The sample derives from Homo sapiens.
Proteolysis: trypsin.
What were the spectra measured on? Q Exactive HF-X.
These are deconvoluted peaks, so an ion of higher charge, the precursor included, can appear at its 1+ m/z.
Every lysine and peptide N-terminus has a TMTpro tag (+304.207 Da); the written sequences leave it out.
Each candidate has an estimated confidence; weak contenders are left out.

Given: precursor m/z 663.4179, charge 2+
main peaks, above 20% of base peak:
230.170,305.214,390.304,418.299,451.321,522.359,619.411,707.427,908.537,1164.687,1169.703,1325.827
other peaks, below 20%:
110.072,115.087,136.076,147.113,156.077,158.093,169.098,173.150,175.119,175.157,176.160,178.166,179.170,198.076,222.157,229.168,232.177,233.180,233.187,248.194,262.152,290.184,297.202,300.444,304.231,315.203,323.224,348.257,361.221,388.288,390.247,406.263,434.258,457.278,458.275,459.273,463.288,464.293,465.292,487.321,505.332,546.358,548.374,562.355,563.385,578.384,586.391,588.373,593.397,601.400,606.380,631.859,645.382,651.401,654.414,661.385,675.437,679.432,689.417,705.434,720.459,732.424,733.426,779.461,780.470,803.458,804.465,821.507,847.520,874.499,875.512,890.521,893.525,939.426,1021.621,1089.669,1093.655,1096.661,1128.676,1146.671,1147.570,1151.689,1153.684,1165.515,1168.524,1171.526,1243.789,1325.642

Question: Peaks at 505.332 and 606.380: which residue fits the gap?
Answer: The residue matching the gap of 101.048 is threonine (T), residue mass 101.048.

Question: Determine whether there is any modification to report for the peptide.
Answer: Negative.

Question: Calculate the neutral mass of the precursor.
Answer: The calculation (m/z − 1.00728) × 2 returns 1324.821 Da.

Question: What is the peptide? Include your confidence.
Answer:
- ISTTPAK (99%)

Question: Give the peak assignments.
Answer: 451.32 (y1) | 522.36 (y2) | 619.41 (y3) | 720.46 (y4) | 821.51 (y5) | 908.54 (y6) | 418.30 (b1) | 505.33 (b2) | 606.38 (b3) | 707.43 (b4) | 875.51 (b6) | 601.40 (y3-H2O) | 890.52 (y6-H2O) | 487.32 (b2-H2O) | 588.37 (b3-H2O) | 689.42 (b4-H2O) | 390.30 (a1) | 578.38 (a3) | 679.43 (a4) | 847.52 (a6) | 654.41 (precursor-H2O++) | 1325.83 (precursor) | 169.10 (internal PA) | 305.21 (intact tag)